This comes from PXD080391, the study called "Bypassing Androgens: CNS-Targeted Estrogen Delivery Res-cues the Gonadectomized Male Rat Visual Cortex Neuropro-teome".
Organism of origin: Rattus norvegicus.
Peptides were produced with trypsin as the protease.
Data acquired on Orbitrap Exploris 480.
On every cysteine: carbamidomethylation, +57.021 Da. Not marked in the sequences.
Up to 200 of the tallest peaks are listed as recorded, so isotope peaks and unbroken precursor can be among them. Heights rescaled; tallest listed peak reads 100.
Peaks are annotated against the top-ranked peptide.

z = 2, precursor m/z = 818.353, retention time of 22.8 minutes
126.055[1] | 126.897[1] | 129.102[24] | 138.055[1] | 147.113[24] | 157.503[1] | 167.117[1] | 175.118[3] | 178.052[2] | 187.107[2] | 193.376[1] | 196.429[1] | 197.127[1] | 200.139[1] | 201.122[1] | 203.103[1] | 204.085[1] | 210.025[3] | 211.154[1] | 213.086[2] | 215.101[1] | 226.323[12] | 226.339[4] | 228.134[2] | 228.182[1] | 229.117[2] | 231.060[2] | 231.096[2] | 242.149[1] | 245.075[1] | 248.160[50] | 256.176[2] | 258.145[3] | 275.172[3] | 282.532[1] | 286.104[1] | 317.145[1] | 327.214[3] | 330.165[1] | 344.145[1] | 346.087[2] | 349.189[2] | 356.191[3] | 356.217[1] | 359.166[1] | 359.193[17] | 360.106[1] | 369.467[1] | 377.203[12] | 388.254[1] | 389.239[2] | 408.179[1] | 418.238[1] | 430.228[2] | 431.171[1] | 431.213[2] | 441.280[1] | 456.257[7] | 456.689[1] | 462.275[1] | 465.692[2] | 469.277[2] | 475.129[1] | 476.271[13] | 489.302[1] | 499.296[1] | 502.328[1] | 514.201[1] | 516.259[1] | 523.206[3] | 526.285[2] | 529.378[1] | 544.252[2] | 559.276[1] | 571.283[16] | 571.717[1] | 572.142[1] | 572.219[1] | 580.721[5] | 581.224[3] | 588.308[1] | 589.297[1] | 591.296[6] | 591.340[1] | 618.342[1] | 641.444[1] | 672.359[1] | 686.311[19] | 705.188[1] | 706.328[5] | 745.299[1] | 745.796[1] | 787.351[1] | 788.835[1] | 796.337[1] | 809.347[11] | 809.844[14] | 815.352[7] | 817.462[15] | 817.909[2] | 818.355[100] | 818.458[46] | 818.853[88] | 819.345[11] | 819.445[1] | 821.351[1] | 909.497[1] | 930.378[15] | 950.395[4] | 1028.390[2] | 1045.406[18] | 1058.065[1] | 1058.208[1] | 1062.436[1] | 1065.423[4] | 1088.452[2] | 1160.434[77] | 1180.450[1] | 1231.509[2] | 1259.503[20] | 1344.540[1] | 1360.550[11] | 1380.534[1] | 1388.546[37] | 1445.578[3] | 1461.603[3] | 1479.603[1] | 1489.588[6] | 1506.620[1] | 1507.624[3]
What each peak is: 147.113 = y1+ +K, 248.160 = y2+ +T, 377.203 = y3+ +E, 476.271 = y4+ +V, 591.296 = y5+ +D, 706.328 = y6+ +D, 821.351 = y7+ +D, 950.395 = y8+ +E, 1065.423 = y9+ +D, 1180.450 = y10+ +D, 1380.534 = y12+ +AE, 1479.603 = y13+ +V, 256.176 = b2+ +RV, 327.214 = b3+ +A, 456.257 = b4+ +E, 571.283 = b5+ +D, 686.311 = b6+ +D, 815.352 = b7+ +E, 408.179 = b7++, 930.378 = b8+ +D, 465.692 = b8++, 1045.406 = b9+ +D, 523.206 = b9++, 1160.434 = b10+ +D, 580.721 = b10++, 1259.503 = b11+ +V, 1388.546 = b12+ +E, 1489.588 = b13+ +T, 745.299 = b13++, 129.102 = y1-H2O+, 359.193 = y3-H2O+, 456.689 = b8-H2O++, 1028.390 = b9-NH3+, 514.201 = b9-H2O++, 571.717 = b10-H2O++, 228.182 = a2+, 1231.509 = a11+, 1360.550 = a12+, 1461.603 = a13+, 809.347 = p-H2O++, 809.844 = p-NH3++, 818.355 = p++, 187.107 = int. DV-CO, 201.122 = int. VE-CO, 203.103 = int. ET-CO, 213.086 = int. ET-H2O, 215.101 = int. DV, 229.117 = int. VE, 231.060 = int. DD, 231.096 = int. ET, 245.075 = int. ED, 330.165 = int. VET, 344.145 = int. DVE, 346.087 = int. DDD, 360.106 = int. EDD, 475.129 = int. DDED, 572.219 = b10-H2O++ 13C, 581.224 = b10++ 13C, 745.796 = b13++ 13C, 818.853 = p++ 13C
Sequence: RVAEDDEDDDVETK
How sure: high
Modified residues: none
Chemical formula: C64H102N18O32
Monoisotopic mass: 1634.6908 Da
Order not fixed by the main ion series: none